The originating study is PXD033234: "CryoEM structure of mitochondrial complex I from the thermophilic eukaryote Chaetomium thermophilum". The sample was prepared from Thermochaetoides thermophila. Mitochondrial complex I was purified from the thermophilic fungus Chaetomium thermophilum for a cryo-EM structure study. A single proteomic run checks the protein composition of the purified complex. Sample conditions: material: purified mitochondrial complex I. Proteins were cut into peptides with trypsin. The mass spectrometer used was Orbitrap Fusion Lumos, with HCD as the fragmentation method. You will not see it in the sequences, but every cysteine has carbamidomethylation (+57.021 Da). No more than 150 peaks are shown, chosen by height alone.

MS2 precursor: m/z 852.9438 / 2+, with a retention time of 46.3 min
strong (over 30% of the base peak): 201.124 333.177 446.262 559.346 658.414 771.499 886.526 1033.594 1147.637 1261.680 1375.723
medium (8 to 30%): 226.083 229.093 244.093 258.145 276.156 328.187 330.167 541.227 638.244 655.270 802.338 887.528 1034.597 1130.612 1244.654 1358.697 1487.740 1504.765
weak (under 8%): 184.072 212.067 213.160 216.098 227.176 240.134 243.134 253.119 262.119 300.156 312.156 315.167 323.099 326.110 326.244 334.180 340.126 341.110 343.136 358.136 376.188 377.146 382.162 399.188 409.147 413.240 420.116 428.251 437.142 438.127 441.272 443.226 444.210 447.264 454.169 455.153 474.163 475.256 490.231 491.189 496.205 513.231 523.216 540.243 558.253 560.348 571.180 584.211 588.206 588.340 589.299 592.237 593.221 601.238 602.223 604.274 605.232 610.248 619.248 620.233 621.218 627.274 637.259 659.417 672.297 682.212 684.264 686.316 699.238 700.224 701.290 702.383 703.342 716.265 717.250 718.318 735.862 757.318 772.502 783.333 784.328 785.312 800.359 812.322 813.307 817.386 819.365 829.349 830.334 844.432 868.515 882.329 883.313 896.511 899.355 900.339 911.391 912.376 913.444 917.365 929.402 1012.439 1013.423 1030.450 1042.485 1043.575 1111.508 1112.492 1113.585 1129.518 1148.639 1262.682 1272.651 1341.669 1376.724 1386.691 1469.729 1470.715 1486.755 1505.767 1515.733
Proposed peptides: {"SLENNNFDLVILGEK": 0.99}
Formula: C75H121N19O26; Theoretical neutral mass: 1703.8730 Da; Mass error: +0.0 ppm; Bond coverage: 12 of 14; Source protein: ATP synthase subunit gamma (CTHT_0057740, G0SCM3); Position in protein: 121-135; Species: Chaetomium thermophilum; Stretches of unproven order: S1-L2, E14-K15
What each peak is: 446.262 y4+; 559.346 y5+; 333.177 y3+; 886.526 y8+; 1033.594 y9+; 201.124 b2+; 1147.637 y10+; 658.414 y6+; 771.499 y7+; 1375.723 y12+; 1261.680 y11+; 1504.765 y13+; 330.167 b3+; 1358.697 y12-NH3+; 226.083 int(EN-H2O); 1487.740 y13-NH3+; 229.093 int(NN); 244.093 int(EN); 1034.597 y9+ M+1; 655.270 b6-NH3+; 276.156 y2+; 887.528 y8+ M+1; 1244.654 y11-NH3+; 802.338 b7-NH3+; 1130.612 y10-NH3+; 328.187 int(DLV); 258.145 y2-H2O+; 541.227 b5-NH3+; 1148.639 y10+ M+1; 1376.724 y12+ M+1; 558.253 b5+; 441.272 int(DLVI); 560.348 y5+ M+1; 340.126 int(ENN-H2O); 447.264 y4+ M+1; 1262.682 y11+ M+1; 475.256 int(FDLV); 1486.755 y13-H2O+; 917.365 b8-NH3+; 243.134 int(LE); 1030.450 b9-NH3+; 312.156 b3-H2O+; 444.210 b4+; 1129.518 b10-NH3+; 343.136 int(NNN); 376.188 int(FDL); 844.432 precursor-NH3++; 490.231 int(NFDL); 300.156 int(LGE); 772.502 y7+ M+1; 358.136 int(ENN); 491.189 int(NNFD); 377.146 int(NFD); 315.167 y3-H2O+; 413.240 int(ILGE); 819.365 b7+; 868.515 y8-H2O+; 227.176 int(IL); 428.251 y4-H2O+; 659.417 y6+ M+1; 213.160 int(LV); 672.297 b6+; 540.243 b5-H2O+; 326.244 int(LVI); 262.119 int(NF); 216.098 int(EN-CO); 1505.767 y13+ M+1; 334.180 y3+ M+1